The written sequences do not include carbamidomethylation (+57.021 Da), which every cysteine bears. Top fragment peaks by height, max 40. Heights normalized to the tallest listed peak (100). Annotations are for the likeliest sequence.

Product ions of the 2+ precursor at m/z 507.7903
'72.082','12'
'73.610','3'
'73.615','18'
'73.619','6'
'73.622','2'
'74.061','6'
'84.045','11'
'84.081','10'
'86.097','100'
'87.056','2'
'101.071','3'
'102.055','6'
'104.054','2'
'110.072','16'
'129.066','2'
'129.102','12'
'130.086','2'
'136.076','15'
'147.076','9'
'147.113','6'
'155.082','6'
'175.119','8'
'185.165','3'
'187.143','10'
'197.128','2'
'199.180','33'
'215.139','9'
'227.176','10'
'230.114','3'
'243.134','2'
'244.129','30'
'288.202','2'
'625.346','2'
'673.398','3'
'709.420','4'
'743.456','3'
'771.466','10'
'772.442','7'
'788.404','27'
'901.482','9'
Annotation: 84.045 [imm Q-NH3], 86.097 [imm L/I], 101.071 [imm Q], 129.066 [y1-H2O], 136.076 [imm Y], 147.076 [y1], 199.180 [a2], 227.176 [b2], 244.129 [y2], 625.346 [y5], 788.404 [y6], 901.482 [y7]
Assignment: ILYRPQPQ
Conf.: near certain
Other contenders: n/a
Modifications: none; Elemental formula: C47H75N13O12; Intensity explained: 59%; Bonds covered: 5 of 7; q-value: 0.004; Organism: Nematostella vectensis; Measured neutral mass: 1013.566 Da; Stretches of unproven order: R4-Q6

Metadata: Source species: Nematostella vectensis. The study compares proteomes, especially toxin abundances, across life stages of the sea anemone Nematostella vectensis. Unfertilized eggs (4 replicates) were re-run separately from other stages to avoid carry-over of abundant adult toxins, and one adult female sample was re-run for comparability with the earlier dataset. The enzyme used for digestion was trypsin. Measured on Q Exactive. Where isotope peaks gave a fragment's charge, it was converted to its singly charged m/z.